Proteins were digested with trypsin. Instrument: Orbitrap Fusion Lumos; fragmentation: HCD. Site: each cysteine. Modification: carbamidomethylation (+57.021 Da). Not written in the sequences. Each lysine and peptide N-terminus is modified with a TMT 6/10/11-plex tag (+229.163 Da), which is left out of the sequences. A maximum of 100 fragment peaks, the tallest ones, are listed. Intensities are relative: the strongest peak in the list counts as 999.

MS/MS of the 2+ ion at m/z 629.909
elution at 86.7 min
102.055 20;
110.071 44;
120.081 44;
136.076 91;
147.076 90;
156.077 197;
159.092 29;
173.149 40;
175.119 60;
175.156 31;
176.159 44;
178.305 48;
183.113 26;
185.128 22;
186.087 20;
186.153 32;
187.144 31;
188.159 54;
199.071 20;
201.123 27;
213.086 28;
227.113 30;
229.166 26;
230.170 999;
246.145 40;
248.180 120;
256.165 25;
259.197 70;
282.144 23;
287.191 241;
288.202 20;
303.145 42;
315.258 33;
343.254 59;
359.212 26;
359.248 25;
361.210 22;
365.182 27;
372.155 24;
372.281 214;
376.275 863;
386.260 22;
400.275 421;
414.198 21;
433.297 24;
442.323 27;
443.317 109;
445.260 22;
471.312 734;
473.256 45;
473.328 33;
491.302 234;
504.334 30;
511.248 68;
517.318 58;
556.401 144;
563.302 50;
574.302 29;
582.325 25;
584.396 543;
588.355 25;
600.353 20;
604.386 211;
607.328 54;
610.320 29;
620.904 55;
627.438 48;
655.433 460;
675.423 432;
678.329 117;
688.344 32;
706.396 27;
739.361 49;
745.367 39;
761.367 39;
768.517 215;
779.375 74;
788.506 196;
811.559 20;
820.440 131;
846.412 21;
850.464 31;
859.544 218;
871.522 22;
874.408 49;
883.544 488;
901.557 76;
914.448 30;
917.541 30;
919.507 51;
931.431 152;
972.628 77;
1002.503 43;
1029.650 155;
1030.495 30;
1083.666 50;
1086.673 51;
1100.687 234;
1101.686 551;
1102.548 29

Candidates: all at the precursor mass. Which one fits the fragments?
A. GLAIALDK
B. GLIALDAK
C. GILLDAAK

Selected: A, GLAIALDK.

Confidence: firm, 99%
Identified fragments:
  230.170 intact tag
  376.275 y1
  471.312 b3
  584.396 b4
  883.544 b7
  655.433 b5
  675.423 y4
  400.275 b2
  287.191 b1
  491.302 y2
  859.544 y6
  768.517 b6
  372.281 a2
  604.386 y3
  788.506 y5
  556.401 a4
  443.317 a3
  972.628 y7
  259.197 a1
  620.904 precursor-H2O²⁺
  627.438 a5
  256.165 internal AIA
  359.248 y1-NH3
  185.128 internal LA